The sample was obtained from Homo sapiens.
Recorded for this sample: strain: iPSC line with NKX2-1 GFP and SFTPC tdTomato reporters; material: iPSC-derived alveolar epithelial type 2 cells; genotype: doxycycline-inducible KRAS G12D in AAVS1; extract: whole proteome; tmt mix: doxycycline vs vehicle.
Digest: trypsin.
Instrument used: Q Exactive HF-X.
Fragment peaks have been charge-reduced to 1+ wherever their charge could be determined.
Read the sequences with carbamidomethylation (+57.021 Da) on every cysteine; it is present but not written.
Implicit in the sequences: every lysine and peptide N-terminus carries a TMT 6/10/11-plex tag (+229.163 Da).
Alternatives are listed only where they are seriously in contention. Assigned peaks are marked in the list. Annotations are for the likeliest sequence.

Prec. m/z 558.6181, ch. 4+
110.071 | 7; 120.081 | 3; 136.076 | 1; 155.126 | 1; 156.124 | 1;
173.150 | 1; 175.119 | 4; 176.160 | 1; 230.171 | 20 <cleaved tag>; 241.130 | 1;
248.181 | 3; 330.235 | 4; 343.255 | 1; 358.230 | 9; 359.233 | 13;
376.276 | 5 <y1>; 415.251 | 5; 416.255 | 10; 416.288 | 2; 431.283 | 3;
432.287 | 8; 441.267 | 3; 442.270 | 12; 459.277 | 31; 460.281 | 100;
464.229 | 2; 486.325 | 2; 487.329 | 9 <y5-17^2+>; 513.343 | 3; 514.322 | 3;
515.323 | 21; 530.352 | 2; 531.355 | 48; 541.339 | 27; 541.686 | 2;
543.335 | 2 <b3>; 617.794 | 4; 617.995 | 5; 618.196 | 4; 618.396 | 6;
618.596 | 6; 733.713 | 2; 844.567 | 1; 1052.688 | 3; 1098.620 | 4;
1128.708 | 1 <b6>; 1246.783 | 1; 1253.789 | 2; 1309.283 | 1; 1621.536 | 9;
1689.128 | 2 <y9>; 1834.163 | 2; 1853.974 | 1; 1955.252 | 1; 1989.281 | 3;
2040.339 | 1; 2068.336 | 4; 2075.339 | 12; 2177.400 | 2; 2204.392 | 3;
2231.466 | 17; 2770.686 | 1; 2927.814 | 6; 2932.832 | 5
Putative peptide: VVDKVEIGKTVK
Certainty: probable, 90%
Also possible: nothing close
Formula: C91[13C]16H187N19[15N]4O26
Calculated monoisotopic mass: 2230.4436 Da
Explained intensity: 8%
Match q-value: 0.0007
Protein match: Nuclear pore membrane glycoprotein 210 (NUP210, Q8TEM1)
Species: Homo sapiens